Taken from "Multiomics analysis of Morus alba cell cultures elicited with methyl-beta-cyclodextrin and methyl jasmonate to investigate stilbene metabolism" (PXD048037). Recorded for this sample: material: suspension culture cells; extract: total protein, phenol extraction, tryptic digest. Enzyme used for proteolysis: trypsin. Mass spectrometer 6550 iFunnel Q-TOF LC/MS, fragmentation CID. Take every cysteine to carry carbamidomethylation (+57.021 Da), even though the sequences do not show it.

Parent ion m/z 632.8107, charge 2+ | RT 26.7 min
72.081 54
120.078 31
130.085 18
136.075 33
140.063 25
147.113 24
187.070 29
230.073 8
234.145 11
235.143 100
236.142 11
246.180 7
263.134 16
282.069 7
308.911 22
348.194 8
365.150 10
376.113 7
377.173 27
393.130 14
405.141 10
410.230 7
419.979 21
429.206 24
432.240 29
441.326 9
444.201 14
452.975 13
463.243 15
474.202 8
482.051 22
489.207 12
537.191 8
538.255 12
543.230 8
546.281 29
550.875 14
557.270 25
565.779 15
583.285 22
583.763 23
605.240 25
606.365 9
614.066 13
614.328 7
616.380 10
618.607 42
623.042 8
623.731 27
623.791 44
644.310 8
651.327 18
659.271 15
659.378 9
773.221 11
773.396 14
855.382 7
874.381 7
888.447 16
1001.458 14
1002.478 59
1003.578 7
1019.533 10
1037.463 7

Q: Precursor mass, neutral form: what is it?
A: The calculation (m/z − 1.00728) × 2 returns 1263.607 Da.

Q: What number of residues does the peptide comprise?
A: Number of residues: 11.

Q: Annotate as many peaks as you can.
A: 147.113 (y_1); 246.180 (y_2); 432.240 (y_4); 546.281 (y_5); 659.378 (y_6); 773.396 (y_7); 888.447 (y_8); 1002.478 (y_9); 583.285 (y_10(2+)); 263.134 (b_2); 377.173 (b_3); 130.085 (y_1-NH3); 474.202 (b_4-H2O); 235.143 (a_2); 72.081 (Imm-V); 136.075 (Imm-Y)

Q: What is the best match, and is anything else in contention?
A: VYNDNINGEVK
Match probability: 99%

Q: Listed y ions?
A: y1, y2, y4, y5, y6, y7, y8, y9 and y10.

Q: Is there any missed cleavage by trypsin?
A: It has none.

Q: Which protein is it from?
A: Single-stranded DNA-binding protein (L484_006897, W9S301, Morus notabilis), residues 168 to 178 (not unique: other genes encoding it, 1).

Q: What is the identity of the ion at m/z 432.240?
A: m/z 432.240 represents y_4, namely the last 4 residues (GEVK), charge 1+.